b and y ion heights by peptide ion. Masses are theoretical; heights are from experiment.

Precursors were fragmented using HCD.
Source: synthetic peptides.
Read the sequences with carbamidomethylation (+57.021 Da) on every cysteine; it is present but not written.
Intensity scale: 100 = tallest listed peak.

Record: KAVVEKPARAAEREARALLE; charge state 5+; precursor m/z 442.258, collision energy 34
{148.060, 15} <y1>
{200.139, 2} <b2>
{261.145, 2} <y2>
{299.208, 4} <b3>
{398.276, 3} <b4>
{469.612, 4} <b13+++>
{479.277, 5} <y8++>
{485.939, 4} <y13+++>
{512.627, 9} <b14+++>
{518.290, 100} <y14+++>
{527.319, 1} <b5>
{560.988, 18} <y15+++>
{604.003, 18} <y16+++>
{614.836, 2} <y11++>
{637.025, 27} <y17+++>
{670.048, 2} <y18+++>
{672.404, 1} <y6>

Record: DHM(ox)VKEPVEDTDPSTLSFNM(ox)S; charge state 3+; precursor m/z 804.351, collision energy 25
{106.050, 3} <y1>
{253.085, 68} <y2>
{367.128, 59} <y3>
{400.129, 10} <b3>
{476.731, 9} <b8++>
{499.197, 13} <b4>
{514.197, 16} <y4>
{541.253, 14} <b9++>
{598.766, 15} <b10++>
{601.229, 30} <y5>
{627.292, 19} <b5>
{649.290, 17} <b11++>
{706.804, 100} <b12++>
{714.313, 13} <y6>
{755.330, 6} <b13++>
{756.334, 15} <b6>
{798.846, 14} <b14++>
{815.360, 2} <y7>
{849.370, 25} <b15++>
{905.912, 31} <b16++>
{949.428, 31} <b17++>
{952.456, 8} <b8>
{999.445, 10} <y9>
{1022.962, 11} <b18++>
{1079.984, 21} <b19++>
{1081.498, 4} <b9>
{1412.600, 7} <b12>

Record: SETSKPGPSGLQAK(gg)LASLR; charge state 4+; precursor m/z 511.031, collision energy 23
{217.082, 24} <b2>
{318.130, 2} <b3>
{375.235, 4} <y3>
{401.251, 2} <y6++>
{436.769, 2} <y7++>
{446.272, 9} <y4>
{494.923, 2} <b14+++>
{500.799, 1} <y8++>
{503.623, 1} <y14+++>
{532.618, 1} <b15+++>
{546.321, 2} <y15+++>
{559.356, 10} <y5>
{575.332, 9} <y16+++>
{609.015, 100} <y17+++>
{620.812, 1} <b13++>
{652.029, 3} <y18+++>
{754.931, 10} <y14++>
{801.494, 1} <y6>
{872.531, 1} <y7>

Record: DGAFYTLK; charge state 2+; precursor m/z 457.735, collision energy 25
{147.113, 11} <y1>
{173.056, 59} <b2>
{244.093, 34} <b3>
{260.197, 9} <y2>
{336.192, 13} <y5++>
{361.245, 19} <y3>
{371.710, 4} <y6++>
{391.161, 2} <b4>
{400.221, 1} <y7++>
{524.308, 50} <y4>
{671.376, 100} <y5>
{742.413, 31} <y6>
{799.435, 7} <y7>

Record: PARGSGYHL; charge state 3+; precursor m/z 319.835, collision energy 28
{132.102, 21} <y1>
{163.103, 2} <b3++>
{235.130, 2} <b5++>
{263.640, 7} <b6++>
{269.161, 33} <y2>
{325.198, 4} <b3>
{345.172, 4} <b7++>
{395.204, 7} <y7++>
{413.701, 4} <b8++>
{430.722, 100} <y8++>
{432.224, 2} <y3>
{489.246, 3} <y4>
{526.273, 74} <b6>
{576.278, 2} <y5>
{633.299, 7} <y6>
{689.337, 69} <b7>

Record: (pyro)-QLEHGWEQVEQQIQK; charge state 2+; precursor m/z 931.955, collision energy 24
{147.113, 27} <y1>
{225.123, 3} <b2>
{275.171, 67} <y2>
{388.255, 41} <y3>
{491.225, 82} <b4>
{516.314, 31} <y4>
{545.751, 3} <b9++>
{548.246, 47} <b5>
{610.273, 8} <b10++>
{644.373, 42} <y5>
{674.302, 7} <b11++>
{734.326, 48} <b6>
{738.331, 28} <b12++>
{755.376, 100} <y12++>
{773.415, 50} <y6>
{794.873, 17} <b13++>
{819.897, 13} <y13++>
{863.368, 61} <b7>
{872.484, 35} <y7>
{991.427, 39} <b8>
{1000.542, 41} <y8>
{1090.495, 70} <b9>
{1129.585, 53} <y9>
{1219.538, 44} <b10>
{1315.664, 24} <y10>
{1347.596, 28} <b11>
{1372.686, 61} <y11>
{1475.655, 36} <b12>
{1588.739, 45} <b13>
{1716.798, 12} <b14>

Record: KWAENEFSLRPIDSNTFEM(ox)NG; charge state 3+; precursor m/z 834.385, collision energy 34
{190.082, 80} <y2>
{315.182, 26} <b2>
{337.118, 80} <y3>
{386.219, 22} <b3>
{466.160, 11} <y4>
{515.261, 11} <b4>
{631.320, 39} <b10++>
{736.388, 24} <b12++>
{758.347, 22} <b6>
{793.902, 43} <b13++>
{837.418, 35} <b14++>
{894.439, 100} <b15++>
{905.415, 17} <b7>
{944.963, 63} <b16++>
{1018.497, 30} <b17++>
{1083.019, 35} <b18++>
{1261.632, 11} <b10>

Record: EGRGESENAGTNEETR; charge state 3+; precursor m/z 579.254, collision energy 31
{175.119, 8} <y1>
{187.071, 2} <b2>
{276.167, 28} <y2>
{324.651, 4} <y5++>
{343.172, 2} <b3>
{373.159, 5} <b7++>
{375.175, 3} <y6++>
{400.194, 3} <b4>
{405.209, 19} <y3>
{430.181, 37} <b8++>
{465.699, 21} <b9++>
{494.210, 4} <b10++>
{529.237, 12} <b5>
{534.252, 30} <y4>
{544.734, 2} <b11++>
{616.269, 14} <b6>
{648.295, 57} <y5>
{745.311, 51} <b7>
{749.342, 34} <y6>
{806.364, 100} <y7>
{859.354, 49} <b8>
{877.401, 19} <y8>
{930.391, 16} <b9>
{987.413, 10} <b10>
{991.444, 7} <y9>
{1088.460, 2} <b11>

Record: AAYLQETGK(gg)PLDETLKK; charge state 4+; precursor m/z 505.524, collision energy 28
{143.081, 60} <b2>
{147.113, 20} <y1>
{275.208, 11} <y2>
{306.145, 28} <b3>
{388.292, 7} <y3>
{419.229, 10} <b4>
{448.589, 14} <y11+++>
{472.277, 77} <y8++>
{489.340, 13} <y4>
{534.290, 19} <y13+++>
{571.984, 25} <y14+++>
{593.346, 11} <y9++>
{618.382, 17} <y5>
{621.856, 30} <y10++>
{626.339, 27} <y15+++>
{672.380, 55} <y11++>
{676.330, 8} <b6>
{733.409, 37} <y6>
{736.901, 83} <y12++>
{800.931, 83} <y13++>
{846.493, 9} <y7>
{857.473, 56} <y14++>
{943.546, 100} <y8>

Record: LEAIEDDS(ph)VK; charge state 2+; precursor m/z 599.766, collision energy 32
{147.113, 9} <y1>
{243.134, 100} <b2>
{246.181, 7} <y2>
{314.171, 43} <b3>
{413.180, 5} <y3>
{427.255, 2} <b4>
{443.184, 2} <y7++>
{528.207, 9} <y4>
{643.233, 12} <y5>
{772.276, 23} <y6>
{885.360, 16} <y7>
{956.397, 52} <y8>
{1085.440, 8} <y9>

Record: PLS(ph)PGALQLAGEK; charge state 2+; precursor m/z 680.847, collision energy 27
{147.113, 30} <y1>
{211.144, 27} <b2>
{276.155, 5} <y2>
{333.177, 16} <y3>
{378.142, 73} <b3>
{404.214, 13} <y4>
{517.298, 11} <y5>
{645.357, 13} <y6>
{758.441, 22} <y7>
{829.478, 14} <y8>
{844.396, 7} <b8>
{886.499, 22} <y9>
{983.552, 100} <y10>
{1150.550, 20} <y11>
{1214.582, 8} <b12>

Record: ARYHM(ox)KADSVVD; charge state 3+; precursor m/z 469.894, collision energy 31
{134.045, 37} <y1>
{228.146, 6} <b2>
{233.113, 28} <y2>
{264.638, 2} <b4++>
{338.155, 2} <b5++>
{391.209, 4} <b3>
{402.203, 6} <b6++>
{437.721, 5} <b7++>
{495.235, 23} <b8++>
{528.268, 26} <b4>
{538.751, 39} <b9++>
{588.285, 100} <b10++>
{637.819, 5} <b11++>
{675.303, 15} <b5>
{803.398, 3} <b6>
{874.435, 3} <b7>
{989.462, 8} <b8>

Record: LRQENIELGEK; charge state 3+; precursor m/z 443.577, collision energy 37
{147.113, 48} <y1>
{199.629, 2} <b3++>
{223.634, 1} <y4++>
{264.150, 3} <b4++>
{270.192, 22} <b2>
{276.155, 12} <y2>
{321.172, 4} <b5++>
{333.177, 65} <y3>
{377.714, 3} <b6++>
{398.251, 16} <b3>
{446.261, 54} <y4>
{527.294, 48} <b4>
{575.304, 33} <y5>
{641.337, 100} <b5>
{688.388, 6} <y6>
{754.421, 8} <b6>
{802.430, 1} <y7>
{883.463, 6} <b7>

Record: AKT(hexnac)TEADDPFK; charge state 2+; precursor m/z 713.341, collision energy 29
{147.113, 13} <y1>
{200.139, 58} <b2>
{294.181, 4} <y2>
{391.234, 100} <y3>
{506.261, 25} <y4>
{621.288, 8} <y5>
{692.325, 21} <y6>
{821.368, 16} <y7>
{922.415, 36} <y8>
{1035.448, 5} <b8>
{1226.542, 7} <y9>